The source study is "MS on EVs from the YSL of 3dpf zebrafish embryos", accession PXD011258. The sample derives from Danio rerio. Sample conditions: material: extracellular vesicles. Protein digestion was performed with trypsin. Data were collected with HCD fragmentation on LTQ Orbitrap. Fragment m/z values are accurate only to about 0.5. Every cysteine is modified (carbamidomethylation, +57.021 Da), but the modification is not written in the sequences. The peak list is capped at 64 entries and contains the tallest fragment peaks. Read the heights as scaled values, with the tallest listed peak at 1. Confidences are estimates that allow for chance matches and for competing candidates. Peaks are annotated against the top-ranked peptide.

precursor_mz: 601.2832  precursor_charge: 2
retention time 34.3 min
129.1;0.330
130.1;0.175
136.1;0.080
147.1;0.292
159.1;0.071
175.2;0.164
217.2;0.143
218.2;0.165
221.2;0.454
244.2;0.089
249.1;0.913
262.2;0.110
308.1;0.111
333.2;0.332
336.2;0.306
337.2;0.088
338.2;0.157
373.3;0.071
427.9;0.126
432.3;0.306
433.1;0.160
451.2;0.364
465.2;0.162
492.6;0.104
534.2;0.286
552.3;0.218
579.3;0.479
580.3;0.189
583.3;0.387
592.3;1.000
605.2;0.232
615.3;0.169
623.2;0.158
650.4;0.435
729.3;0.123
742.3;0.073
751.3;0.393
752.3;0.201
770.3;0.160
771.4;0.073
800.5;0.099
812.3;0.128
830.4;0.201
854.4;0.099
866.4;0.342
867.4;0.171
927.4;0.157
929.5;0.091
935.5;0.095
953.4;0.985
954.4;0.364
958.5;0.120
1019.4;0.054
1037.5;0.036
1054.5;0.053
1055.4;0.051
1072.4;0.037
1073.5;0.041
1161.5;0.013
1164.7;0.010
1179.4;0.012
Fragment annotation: 175.2 y1 +R | 262.2 y2 +S | 333.2 y3 +A | 432.3 y4 +V | 579.3 y5 +F | 650.4 y6 +A | 751.3 y7 +T | 866.4 y8 +D | 953.4 y9 +S | 249.1 b2 +[Gln->pyro-Glu]-QH | 336.2 b3 +S | 451.2 b4 +D | 552.3 b5 +T | 623.2 b6 +A | 770.3 b7 +F | 244.2 y2-H2O | 935.5 y9-H2O | 1072.4 y10-H2O | 1073.5 y10-NH3 | 534.2 b5-H2O | 605.2 b6-H2O | 221.2 a2 | 308.1 a3 | 742.3 a7 | 592.3 parent-H2O^2 | 580.3 y5+i | 771.4 b7+i | 867.4 y8+i | 954.4 y9+i
First choice: [Gln->pyro-Glu]-QHSDTAFVASR (confidence 99%)
Modifications: cyclisation to pyroglutamate on the N-terminus
Cleavages seen: 9 of 10
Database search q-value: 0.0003
Stretches of unproven order: Q1-H2